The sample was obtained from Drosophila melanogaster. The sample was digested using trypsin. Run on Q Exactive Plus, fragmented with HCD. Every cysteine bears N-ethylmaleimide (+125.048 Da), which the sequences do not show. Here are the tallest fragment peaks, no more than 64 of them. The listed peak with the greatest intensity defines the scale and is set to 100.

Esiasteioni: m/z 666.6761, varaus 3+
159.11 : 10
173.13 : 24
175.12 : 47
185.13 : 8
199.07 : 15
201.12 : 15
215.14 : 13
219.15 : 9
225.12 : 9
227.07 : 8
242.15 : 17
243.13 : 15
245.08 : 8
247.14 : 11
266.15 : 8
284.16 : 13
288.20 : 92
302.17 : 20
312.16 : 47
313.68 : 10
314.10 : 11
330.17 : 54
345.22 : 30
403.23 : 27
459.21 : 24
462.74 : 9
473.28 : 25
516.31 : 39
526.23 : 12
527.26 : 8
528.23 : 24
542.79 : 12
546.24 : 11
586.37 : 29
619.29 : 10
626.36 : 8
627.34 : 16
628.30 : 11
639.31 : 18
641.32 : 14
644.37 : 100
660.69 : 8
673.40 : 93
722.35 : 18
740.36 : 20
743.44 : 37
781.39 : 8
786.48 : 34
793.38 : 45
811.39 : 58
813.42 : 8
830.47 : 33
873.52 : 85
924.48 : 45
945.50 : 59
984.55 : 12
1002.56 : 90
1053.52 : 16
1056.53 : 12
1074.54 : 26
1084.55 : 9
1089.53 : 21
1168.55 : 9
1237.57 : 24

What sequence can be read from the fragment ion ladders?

In neutral form, the 3+ precursor at m/z 666.6761 has a mass of 1997.006 Da.

Stepping through the y ions from the C-terminus, beginning from water plus a proton (19.018):
y1 175.12: +156.10 = R
y2 288.20: +113.08 = L/I
y3 403.23: +115.03 = D
y4 516.31: +113.08 = L/I
y5 644.37: +128.06 = Q
y6 743.44: +99.07 = V
y7 830.47: +87.03 = S
y8 945.50: +115.03 = D
y9 1074.54: +129.04 = E
Whole peptide (MH+) minus the last y ion: 923.47 = an unread stretch

b ladder, starting at 1.007 for a proton, read from the N-terminus:
b ion 526.23: +525.22 = an unread stretch
b ion 639.31: +113.08 = L/I
b ion 740.36: +101.05 = T
b ion 811.39: +71.03 = A
b ion 924.48: +113.09 = L/I
b ion 1053.52: +129.04 = E
b ion 1168.55: +115.03 = D

That gives <525.22>LTALEDSVQLDLR; these steps do not settle the rest. L stands for leucine or isoleucine, which have the same mass.

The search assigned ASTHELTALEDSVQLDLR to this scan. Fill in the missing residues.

525.22: ASTHE, 525.218 by calculation
Total: 1997.007 Da calculated, 1997.006 Da from the precursor.

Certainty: very strong
Ion assignments:
175.12 y1
288.20 y2
403.23 y3
516.31 y4
644.37 y5
743.44 y6
830.47 y7
945.50 y8
1074.54 y9
526.23 b5
639.31 b6
740.36 b7
811.39 b8
924.48 b9
462.74 b9++
1053.52 b10
527.26 b10++
1168.55 b11
628.30 b12++
626.36 y5-H2O
627.34 y5-NH3
313.68 y5-H2O++
1056.53 y9-H2O
722.35 b7-H2O
793.38 b8-H2O
1237.57 b12-H2O
619.29 b12-H2O++
185.13 internal AL
215.14 internal LT
225.12 internal EL-H2O
227.07 internal ED-H2O
242.15 internal QL
243.13 internal EL
245.08 internal ED